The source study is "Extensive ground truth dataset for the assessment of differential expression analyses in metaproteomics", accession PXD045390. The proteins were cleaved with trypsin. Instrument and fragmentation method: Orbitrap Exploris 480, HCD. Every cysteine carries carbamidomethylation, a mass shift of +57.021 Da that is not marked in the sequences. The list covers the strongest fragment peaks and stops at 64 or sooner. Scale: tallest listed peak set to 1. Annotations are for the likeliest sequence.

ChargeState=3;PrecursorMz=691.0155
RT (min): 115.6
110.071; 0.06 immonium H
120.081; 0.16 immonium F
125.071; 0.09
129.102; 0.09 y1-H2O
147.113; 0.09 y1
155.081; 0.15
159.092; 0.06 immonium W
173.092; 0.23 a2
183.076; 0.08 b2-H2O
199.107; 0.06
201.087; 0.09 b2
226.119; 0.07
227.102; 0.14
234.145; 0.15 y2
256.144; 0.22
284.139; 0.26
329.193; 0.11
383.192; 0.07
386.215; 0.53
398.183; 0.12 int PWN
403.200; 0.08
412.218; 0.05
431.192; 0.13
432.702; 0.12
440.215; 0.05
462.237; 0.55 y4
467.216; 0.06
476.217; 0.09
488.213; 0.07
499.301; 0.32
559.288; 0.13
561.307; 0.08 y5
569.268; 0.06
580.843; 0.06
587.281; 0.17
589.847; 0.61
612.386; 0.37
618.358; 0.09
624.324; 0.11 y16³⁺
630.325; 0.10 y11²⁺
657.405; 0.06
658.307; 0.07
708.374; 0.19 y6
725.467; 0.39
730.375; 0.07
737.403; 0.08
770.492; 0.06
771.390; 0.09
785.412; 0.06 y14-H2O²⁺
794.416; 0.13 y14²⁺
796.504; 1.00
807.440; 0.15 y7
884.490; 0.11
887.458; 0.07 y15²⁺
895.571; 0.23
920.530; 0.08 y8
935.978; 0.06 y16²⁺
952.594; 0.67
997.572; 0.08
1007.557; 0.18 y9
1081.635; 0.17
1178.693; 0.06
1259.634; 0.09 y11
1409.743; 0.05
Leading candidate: EAPWNTLDHSLVFVPMSK
Posterior probability: 99%
Chemical formula: C95H143N23O27S
Monoisotopic mass: 2070.0244 Da
Share of listed intensity explained: 29%
Bonds covered: 12 of 17
Observed mass: 2070.025 Da
Further peaks fit a co-eluting peptide: FGPEGVALLLGPGR (2+), giving 329.193 y3, 386.215 y4, 431.192 b4, 488.213 b5, 499.301 y5, 587.281 b6, 612.386 y6, 725.467 y7, 796.504 y8, 884.490 b9, 895.571 y9, 952.594 y10, 997.572 b10, 1081.635 y11, 1178.693 y12